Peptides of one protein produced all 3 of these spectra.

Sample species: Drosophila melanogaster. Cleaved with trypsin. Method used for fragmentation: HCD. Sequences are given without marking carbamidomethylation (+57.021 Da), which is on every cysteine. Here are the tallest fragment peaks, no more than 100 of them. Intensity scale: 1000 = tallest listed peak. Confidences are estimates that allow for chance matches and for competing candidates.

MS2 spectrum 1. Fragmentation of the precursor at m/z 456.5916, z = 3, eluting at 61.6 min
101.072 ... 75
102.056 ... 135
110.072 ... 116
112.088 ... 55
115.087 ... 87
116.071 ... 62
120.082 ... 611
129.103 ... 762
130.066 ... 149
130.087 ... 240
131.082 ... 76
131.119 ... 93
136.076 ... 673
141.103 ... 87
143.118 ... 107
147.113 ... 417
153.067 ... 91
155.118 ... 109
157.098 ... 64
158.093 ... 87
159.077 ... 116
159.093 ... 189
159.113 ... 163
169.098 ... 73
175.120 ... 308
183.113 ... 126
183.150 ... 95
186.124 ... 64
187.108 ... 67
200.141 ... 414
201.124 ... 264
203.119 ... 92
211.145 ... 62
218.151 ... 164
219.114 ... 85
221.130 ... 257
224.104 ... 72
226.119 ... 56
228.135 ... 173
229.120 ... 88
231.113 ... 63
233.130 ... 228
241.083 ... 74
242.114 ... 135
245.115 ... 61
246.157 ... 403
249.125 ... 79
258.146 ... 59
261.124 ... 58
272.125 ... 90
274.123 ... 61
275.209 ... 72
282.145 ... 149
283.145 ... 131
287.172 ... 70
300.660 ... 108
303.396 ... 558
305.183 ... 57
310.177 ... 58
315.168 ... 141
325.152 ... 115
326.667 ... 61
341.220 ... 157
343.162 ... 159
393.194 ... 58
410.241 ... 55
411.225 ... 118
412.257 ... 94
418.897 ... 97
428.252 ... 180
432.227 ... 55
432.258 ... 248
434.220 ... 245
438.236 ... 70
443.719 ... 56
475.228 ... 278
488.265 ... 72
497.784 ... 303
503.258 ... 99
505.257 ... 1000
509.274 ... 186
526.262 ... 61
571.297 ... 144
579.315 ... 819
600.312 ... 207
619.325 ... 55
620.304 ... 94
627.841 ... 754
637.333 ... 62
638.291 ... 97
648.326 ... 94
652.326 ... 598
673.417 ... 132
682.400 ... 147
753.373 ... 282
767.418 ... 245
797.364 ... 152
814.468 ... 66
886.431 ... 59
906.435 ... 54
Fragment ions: [(175.12, "y1 +R"), (571.30, "y5"), (767.42, "y7 +PV"), (497.78, "y9 2+ +AR"), (579.32, "y10 2+ +Y"), (627.84, "y11 2+ +P"), (418.90, "y11 3+"), (211.15, "b2 +IP"), (158.09, "y1-NH3"), (249.13, "y4-NH3 2+"), (619.33, "y11-NH3 2+"), (183.15, "a2"), (488.27, "PYAR internal"), (101.07, "Imm-Q"), (112.09, "Imm-R-NH3"), (136.08, "Imm-Y")]
Interpretation: IPYARPVGPNQR
Chance of being right: 0.99

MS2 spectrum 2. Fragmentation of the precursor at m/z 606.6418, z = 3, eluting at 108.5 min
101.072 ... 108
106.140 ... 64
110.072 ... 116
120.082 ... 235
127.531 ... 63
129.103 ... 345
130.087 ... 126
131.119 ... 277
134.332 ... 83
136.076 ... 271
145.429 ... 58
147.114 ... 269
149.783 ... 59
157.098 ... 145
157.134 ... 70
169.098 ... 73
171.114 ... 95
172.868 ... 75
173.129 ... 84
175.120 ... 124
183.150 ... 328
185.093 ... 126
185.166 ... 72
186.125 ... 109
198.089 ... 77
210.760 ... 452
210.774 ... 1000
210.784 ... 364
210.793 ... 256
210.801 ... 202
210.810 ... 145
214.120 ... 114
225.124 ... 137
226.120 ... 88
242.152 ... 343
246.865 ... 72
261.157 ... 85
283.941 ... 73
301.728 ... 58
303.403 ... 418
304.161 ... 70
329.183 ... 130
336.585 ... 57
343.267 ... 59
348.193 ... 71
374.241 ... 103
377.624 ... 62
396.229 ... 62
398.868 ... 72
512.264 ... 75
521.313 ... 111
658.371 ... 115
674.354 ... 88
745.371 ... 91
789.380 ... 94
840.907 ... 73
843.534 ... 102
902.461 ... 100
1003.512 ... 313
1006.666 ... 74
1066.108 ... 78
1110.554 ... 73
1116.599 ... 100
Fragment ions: [(147.11, "y1 +K"), (261.16, "y2 +N"), (374.24, "y3 +L"), (521.31, "y4 +F"), (658.37, "y5 +H"), (512.26, "y8 2+ +MYA"), (1110.55, "y9 +S"), (745.37, "y14 2+"), (242.15, "b2 +IQ"), (329.18, "b3 +S"), (129.10, "y1-H2O"), (130.09, "y1-NH3"), (225.12, "b2-NH3"), (226.12, "GPA internal"), (101.07, "Imm-Q"), (110.07, "Imm-H"), (120.08, "Imm-F"), (136.08, "Imm-Y")]
Interpretation: IQSPGGPASMYAHFLNK
Chance of being right: 0.99

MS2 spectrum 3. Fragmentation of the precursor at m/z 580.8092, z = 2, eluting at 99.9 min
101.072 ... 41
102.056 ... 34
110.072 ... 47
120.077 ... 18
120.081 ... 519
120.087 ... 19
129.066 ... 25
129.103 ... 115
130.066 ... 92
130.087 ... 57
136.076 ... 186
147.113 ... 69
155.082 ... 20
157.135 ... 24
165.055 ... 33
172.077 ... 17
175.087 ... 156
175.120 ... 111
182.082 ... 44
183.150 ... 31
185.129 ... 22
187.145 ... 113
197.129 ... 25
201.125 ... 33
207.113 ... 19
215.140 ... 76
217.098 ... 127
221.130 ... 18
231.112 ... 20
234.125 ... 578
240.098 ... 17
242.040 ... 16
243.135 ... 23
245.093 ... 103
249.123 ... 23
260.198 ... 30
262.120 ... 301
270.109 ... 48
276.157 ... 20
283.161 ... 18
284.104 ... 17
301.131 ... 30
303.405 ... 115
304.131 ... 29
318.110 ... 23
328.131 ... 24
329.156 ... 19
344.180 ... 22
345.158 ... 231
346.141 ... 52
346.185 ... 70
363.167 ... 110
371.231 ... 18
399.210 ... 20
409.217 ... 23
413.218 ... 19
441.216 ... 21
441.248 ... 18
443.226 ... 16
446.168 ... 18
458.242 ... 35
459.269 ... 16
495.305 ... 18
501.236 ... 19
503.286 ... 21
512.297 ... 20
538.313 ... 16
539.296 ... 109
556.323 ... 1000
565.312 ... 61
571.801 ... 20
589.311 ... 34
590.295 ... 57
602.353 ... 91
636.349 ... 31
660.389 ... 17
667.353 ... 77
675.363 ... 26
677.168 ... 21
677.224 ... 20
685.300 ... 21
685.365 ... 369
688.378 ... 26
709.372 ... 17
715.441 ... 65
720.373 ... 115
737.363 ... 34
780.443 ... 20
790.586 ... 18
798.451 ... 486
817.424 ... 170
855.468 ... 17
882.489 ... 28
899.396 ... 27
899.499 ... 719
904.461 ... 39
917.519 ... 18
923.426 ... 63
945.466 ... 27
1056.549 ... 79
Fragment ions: [(175.12, "y1 +R"), (346.19, "y3 +GN"), (459.27, "y4 +L"), (556.32, "y5 +P"), (685.37, "y6 +E"), (798.45, "y7 +L"), (899.50, "y8 +T"), (262.12, "b2 +NF"), (363.17, "b3 +T"), (329.16, "y3-NH3"), (539.30, "y5-NH3"), (667.35, "y6-H2O"), (780.44, "y7-H2O"), (441.25, "y8-H2O 2+"), (245.09, "b2-NH3"), (345.16, "b3-H2O"), (346.14, "b3-NH3"), (458.24, "b4-H2O"), (234.13, "a2"), (571.80, "precursor-H2O 2+"), (187.15, "TL-CO internal"), (197.13, "TL-H2O internal"), (215.14, "TL internal"), (221.13, "FT-CO internal"), (231.11, "FT-H2O internal"), (243.14, "LE internal"), (249.12, "FT internal"), (344.18, "TLE internal"), (102.06, "Imm-E"), (120.08, "Imm-F")]
Interpretation: NFTLEPLGNR
Chance of being right: 0.99
Likely also present: KGQEFFADPPRVDAY, charge 3, m/z 580.62; its peaks: y1 182.08, b4 443.23, b5 590.30, y6 720.37, b6 737.36, y7 817.42, b8 923.43

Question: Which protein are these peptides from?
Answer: GH14121p (Dmel\CG8043, Q9VHN4).

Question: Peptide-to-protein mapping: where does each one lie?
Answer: IPYARPVGPNQR (25-36), NFTLEPLGNR (37-46), IQSPGGPASMYAHFLNK (71-87).

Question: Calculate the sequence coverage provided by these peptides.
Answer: In residues: 39 of 348, or 11%.